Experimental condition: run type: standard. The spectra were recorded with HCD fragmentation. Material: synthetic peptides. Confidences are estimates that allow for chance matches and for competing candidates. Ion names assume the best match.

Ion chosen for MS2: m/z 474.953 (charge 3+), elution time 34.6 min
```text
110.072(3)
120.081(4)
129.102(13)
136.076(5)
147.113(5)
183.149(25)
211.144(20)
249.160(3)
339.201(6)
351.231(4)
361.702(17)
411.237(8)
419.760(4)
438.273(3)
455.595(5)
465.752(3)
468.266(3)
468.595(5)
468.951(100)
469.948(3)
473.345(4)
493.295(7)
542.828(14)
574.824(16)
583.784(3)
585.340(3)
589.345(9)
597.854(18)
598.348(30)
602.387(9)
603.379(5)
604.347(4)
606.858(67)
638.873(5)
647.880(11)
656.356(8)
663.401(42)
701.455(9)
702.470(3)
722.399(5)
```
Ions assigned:
m/z 468.951: precursor-H2O(3+)
m/z 606.858: y10(2+)
m/z 663.401: y11(2+)
m/z 598.348: y10-NH3(2+)
m/z 183.149: a2
m/z 211.144: b2
m/z 597.854: y10-H2O(2+)
m/z 361.702: b6(2+)
m/z 542.828: y9(2+)
m/z 129.102: y1-H2O
m/z 602.387: y5
m/z 701.455: y6
m/z 589.345: b10(2+)
m/z 411.237: b7(2+)
m/z 493.295: y8(2+)
m/z 339.201: b3
m/z 147.113: y1
m/z 722.399: b6
m/z 638.873: b11(2+)
m/z 419.760: y7(2+)
m/z 120.081: imm F
m/z 351.231: y6(2+)
m/z 473.345: y4
m/z 110.072: imm H
m/z 438.273: b4
m/z 585.340: b5
Peptide: PLQVFHVEVKVK
Est. probability: 0.99
Modified residues: none
Elemental formula: C68H111N17O16
Precursor neutral mass: 1421.837 Da
Stretches of unproven order: V9-K10